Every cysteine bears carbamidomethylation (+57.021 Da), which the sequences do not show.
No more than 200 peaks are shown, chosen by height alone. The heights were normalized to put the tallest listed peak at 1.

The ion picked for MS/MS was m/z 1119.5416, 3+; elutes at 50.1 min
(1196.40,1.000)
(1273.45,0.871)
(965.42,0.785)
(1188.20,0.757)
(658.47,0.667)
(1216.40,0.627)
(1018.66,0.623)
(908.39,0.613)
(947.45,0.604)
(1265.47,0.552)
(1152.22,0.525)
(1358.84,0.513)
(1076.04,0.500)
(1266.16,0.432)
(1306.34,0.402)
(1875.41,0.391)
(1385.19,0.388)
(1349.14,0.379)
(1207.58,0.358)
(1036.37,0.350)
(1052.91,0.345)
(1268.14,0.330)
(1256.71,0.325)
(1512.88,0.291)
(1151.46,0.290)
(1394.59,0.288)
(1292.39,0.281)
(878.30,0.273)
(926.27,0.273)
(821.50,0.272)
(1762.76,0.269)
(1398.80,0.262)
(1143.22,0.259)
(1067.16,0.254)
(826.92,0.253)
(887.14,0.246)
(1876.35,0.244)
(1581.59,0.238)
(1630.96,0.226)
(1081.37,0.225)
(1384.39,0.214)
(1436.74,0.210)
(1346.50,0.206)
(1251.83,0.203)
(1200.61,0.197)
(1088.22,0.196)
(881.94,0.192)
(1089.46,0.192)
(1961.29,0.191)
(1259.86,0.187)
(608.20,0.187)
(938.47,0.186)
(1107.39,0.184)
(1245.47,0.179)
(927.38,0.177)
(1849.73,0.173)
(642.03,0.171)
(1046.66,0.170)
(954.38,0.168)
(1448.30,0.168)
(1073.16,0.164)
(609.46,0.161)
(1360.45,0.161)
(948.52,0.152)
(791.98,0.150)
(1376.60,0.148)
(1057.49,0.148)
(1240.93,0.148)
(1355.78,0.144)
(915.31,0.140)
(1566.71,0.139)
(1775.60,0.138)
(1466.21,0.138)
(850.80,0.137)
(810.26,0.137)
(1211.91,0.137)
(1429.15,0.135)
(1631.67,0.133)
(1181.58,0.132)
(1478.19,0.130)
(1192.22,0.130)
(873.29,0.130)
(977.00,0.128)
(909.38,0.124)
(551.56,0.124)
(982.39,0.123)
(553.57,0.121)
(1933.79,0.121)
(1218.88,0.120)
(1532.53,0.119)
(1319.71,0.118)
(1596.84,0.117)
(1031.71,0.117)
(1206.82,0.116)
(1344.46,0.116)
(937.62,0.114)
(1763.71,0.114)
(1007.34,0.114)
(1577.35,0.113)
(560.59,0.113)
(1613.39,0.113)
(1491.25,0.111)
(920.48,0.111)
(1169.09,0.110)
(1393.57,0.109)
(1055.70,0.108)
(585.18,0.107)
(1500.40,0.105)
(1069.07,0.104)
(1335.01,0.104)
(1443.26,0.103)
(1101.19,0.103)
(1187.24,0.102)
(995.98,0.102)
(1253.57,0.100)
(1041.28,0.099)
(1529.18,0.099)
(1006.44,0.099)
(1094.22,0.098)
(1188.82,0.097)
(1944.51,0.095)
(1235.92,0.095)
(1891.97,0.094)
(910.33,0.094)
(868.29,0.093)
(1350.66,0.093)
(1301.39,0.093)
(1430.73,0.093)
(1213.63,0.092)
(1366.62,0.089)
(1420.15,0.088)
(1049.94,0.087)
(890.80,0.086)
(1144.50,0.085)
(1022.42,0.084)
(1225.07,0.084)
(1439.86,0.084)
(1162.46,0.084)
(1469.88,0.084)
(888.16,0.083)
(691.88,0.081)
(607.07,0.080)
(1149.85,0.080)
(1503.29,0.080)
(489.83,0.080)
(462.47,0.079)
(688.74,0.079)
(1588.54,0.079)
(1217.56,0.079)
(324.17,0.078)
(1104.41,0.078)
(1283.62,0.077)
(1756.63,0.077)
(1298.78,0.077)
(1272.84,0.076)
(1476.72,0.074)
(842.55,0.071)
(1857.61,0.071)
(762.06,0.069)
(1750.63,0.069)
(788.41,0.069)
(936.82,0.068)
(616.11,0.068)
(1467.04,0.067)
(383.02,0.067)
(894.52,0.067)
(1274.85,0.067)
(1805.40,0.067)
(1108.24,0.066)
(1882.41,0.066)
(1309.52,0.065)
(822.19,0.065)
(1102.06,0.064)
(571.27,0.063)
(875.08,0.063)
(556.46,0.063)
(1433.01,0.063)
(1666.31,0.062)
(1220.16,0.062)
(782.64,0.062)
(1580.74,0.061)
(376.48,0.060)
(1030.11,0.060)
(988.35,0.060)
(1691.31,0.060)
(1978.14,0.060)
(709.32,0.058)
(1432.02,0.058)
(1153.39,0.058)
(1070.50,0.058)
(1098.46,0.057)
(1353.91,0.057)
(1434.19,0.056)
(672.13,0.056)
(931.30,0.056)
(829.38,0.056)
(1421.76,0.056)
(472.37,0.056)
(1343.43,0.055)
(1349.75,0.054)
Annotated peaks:
571.27 b6+
658.47 y6+
810.26 b9-NH3+
821.50 y7+
881.94 b18++
908.39 y8+
909.38 y8+ 13C
926.27 b10+
927.38 b10+ 13C
938.47 b19++
965.42 y9+
1036.37 y10+
1107.39 y11+
1108.24 y11+ 13C
1152.22 b24-H2O++
1196.40 b25++
1225.07 b26++
1245.47 b13+
1265.47 y25++
1346.50 b14+
1376.60 y14-H2O+
1393.57 y28++
1394.59 y14+
1398.80 b29++
1443.26 y29++
1448.30 b30++
1512.88 b31++
1529.18 y31++
1532.53 b16+
1631.67 b17+
1762.76 b18+
1763.71 b18+ 13C
Candidate: AEVGDVANAVFDGTDAVMLSGETAAGSYPVESVK
Conf.: 99%
Mods: none
Molecular formula: C144H226N36O54S
Calculated mass: 3355.5766 Da
Intensity explained: 26%
Bond coverage: 21 of 33
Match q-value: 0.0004
Protein match: Pyruvate kinase (pyk, A0A5D0WHD3)
Protein positions: 291-324
Species: Acetobacterium wieringae
Order taken from the database: A1-V3, G4-D5, A7-A9, F11-G13, D15-A16, G21-T23, S32-K34

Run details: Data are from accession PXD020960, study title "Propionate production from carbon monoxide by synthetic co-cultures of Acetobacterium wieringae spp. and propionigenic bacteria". The study covers Acetobacterium wieringae and Anaerotignum neopropionicum DSM 3847. Sample conditions: strain: Acetobacterium wieringae strain JM + Anaerotignum neopropionicum DSM 3847; material: cell pellet; treatment: carbon monoxide with 20 mM acetate; medium: basal medium with 1 mM formate, 0.1 g/L yeast extract, 20 mM acetate, CO/N2/CO2 (50:30:20) headspace; time: day 15; extract: SDS lysate, in-gel trypsin digest; fraction: gel slice 2. Protease used: trypsin. Instrument: LTQ Orbitrap, CID. Low-resolution MS/MS; allow 0.5 m/z on fragment masses.